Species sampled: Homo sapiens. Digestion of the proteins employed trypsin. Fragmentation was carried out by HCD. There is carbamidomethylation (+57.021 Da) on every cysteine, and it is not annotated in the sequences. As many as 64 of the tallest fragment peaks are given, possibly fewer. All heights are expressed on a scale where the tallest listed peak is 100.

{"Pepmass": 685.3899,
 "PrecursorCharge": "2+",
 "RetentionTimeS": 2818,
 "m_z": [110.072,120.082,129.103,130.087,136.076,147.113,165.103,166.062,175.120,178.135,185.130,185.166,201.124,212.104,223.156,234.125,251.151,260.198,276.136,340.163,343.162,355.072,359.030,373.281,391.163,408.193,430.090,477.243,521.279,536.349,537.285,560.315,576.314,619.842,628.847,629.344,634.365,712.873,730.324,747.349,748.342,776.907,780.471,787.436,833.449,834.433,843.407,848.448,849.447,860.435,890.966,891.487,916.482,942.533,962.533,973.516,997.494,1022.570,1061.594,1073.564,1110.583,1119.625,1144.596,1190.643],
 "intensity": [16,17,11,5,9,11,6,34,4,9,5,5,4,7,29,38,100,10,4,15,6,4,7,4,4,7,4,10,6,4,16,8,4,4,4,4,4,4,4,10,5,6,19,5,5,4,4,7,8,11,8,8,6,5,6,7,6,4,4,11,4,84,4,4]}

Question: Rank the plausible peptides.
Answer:
1. LHPNQPFYILK | 99%

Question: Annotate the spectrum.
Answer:
- 110.072: H immonium
- 120.082: F immonium
- 129.103: y1-H2O
- 130.087: y1-NH3
- 136.076: Y immonium
- 147.113: y1
- 212.104: PN internal
- 223.156: a2
- 251.151: b2
- 260.198: y2
- 340.163: PNQ internal
- 373.281: y3
- 408.193: PFY internal
- 521.279: PFYI internal
- 536.349: y4
- 560.315: y9++
- 628.847: y10++
- 629.344: y10++ isotope
- 634.365: PFYIL internal
- 747.349: PNQPFY internal
- 780.471: y6
- 834.433: b7
- 997.494: b8
- 1022.570: y8
- 1110.583: b9
- 1119.625: y9

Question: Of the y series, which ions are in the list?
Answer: y1, y2, y3, y4, y6, y8, y9 and y10.

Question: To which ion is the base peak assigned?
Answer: m/z 251.151 = b2; the first 2 residues (LH), charge 1+.

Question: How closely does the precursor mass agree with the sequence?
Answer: The calculated m/z is 685.3850, so the error is +7.2 ppm.

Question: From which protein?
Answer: Beta-galactoside alpha-2,6-sialyltransferase 1 (ST6GAL1, P15907), residues 287 to 297.